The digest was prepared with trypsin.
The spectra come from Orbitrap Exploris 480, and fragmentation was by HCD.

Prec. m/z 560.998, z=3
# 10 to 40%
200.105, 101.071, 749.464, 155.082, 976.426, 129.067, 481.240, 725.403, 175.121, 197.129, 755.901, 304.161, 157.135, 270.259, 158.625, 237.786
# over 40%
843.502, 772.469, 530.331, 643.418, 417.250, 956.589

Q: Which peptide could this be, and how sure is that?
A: GAALNAVQIAELLLER (0.99)

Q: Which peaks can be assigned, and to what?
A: 101.071: a2 | 129.067: b2 | 175.121: y1 | 200.105: b3 | 304.161: y2 | 417.250: y3 | 481.240: b6-17 | 530.331: y4 | 643.418: y5 | 725.403: b8 | 772.469: y6 | 843.502: y7 | 956.589: y8

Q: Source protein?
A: Aspartate-semialdehyde dehydrogenase (asd, A0A4P6HNH1, Solidesulfovibrio carbinolicus), residues 321 to 336.

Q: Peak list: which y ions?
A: y1, y2, y3, y4, y5, y6, y7 and y8.